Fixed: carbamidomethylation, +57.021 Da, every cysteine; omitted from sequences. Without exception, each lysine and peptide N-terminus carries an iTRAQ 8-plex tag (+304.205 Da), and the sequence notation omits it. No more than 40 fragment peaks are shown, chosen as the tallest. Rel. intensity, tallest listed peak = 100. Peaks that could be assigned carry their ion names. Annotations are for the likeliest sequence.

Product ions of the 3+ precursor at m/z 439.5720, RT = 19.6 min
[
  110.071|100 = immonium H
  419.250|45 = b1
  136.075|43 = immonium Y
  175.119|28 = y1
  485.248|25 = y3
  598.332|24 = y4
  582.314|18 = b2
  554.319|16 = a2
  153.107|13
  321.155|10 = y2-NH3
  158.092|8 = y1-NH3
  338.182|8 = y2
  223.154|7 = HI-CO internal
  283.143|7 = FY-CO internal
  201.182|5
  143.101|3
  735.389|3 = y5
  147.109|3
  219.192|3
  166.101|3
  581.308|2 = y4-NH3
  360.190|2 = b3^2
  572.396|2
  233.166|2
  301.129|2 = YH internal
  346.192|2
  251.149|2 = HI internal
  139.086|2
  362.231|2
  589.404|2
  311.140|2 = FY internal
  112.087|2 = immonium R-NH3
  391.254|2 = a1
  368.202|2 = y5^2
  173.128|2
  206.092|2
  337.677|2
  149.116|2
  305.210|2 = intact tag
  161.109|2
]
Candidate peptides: {"NYHIFYR": "firm"}
PTMs: only the fixed ones
Formula: C56[13C]7H89N16[15N]O14
Calculated mass: 1315.6980 Da
Precursor error: -2.9 ppm
Explained intensity: 88%
Stretches of unproven order: none

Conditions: Protein digestion was performed with trypsin. The mass spectrometer used for acquisition was Q Exactive.